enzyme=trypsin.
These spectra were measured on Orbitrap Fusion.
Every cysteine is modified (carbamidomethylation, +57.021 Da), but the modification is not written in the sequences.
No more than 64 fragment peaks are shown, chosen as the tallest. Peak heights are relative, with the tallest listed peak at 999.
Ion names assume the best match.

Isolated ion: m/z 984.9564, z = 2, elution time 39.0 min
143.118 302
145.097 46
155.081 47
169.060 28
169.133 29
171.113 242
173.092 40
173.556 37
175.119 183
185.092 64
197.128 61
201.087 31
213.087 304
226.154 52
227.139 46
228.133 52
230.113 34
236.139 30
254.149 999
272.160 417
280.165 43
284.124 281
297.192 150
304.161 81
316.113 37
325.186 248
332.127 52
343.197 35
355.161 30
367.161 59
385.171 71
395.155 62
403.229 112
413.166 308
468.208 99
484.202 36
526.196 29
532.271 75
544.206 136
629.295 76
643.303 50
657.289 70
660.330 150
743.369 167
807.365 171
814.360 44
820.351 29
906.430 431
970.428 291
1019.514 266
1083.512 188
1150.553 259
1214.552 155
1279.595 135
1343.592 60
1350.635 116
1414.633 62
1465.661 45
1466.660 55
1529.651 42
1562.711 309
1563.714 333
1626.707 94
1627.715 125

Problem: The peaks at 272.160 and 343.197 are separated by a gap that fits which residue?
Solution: Between the peaks lies a gap of 71.037, matching alanine (A), for which the residue mass is 71.037.

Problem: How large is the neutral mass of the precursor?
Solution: 1967.898 Da = 2 × (m/z − 1.00728).

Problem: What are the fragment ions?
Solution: 175.119 [y1 +R] | 304.161 [y2 +E] | 403.229 [y3 +V] | 532.271 [y4 +E] | 660.330 [y5 +Q] | 807.365 [y6 +M(+15.99)] | 970.428 [y7 +Y] | 1083.512 [y8 +L] | 1214.552 [y9 +M] | 1343.592 [y10 +E] | 1414.633 [y11 +A] | 1529.651 [y12 +D] | 1626.707 [y13 +P] | 171.113 [b2 +GL] | 272.160 [b3 +T] | 343.197 [b4 +A] | 643.303 [y5-NH3] | 743.369 [y6-CH4SO] | 906.430 [y7-CH4SO] | 1019.514 [y8-CH4SO] | 1150.553 [y9-CH4SO] | 1279.595 [y10-CH4SO] | 1350.635 [y11-CH4SO] | 1465.661 [y12-CH4SO] | 1562.711 [y13-CH4SO] | 254.149 [b3-H2O] | 325.186 [b4-H2O] | 143.118 [a2] | 145.097 [internal TA-CO] | 155.081 [internal TA-H2O] | 173.092 [internal TA] | 185.092 [internal PD-CO] | 201.087 [internal AE] | 213.087 [internal PD] | 284.124 [internal APD] | 316.113 [internal DAE] | 332.127 [internal AEM] | 355.161 [internal APDA] | 385.171 [internal TAPD] | 413.166 [internal PDAE] | 544.206 [internal PDAEM] | 657.289 [internal PDAEML] | 1466.660 [y12-CH4SO 13C] | 1563.714 [y13-CH4SO 13C] | 1627.715 [y13 13C]

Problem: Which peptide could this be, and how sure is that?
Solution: GLTAPDAEMLYM(+15.99)QEVER
Est. probability: 0.99
Alternative assignments: nothing close

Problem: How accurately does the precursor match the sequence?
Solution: Referenced to the computed m/z of 984.9557, the error is +0.7 ppm.

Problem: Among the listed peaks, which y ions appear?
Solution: y1, y2, y3, y4, y5, y6, y7, y8, y9, y10, y11, y12 and y13.

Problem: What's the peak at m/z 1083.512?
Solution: The m/z 1083.512 peak is y8, meaning the last 8 residues (LYMQEVER), charge 1+.

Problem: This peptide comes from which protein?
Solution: Tyrosine-protein phosphatase non-receptor type 21 (PTPN21, Q16825), residues 197 to 213.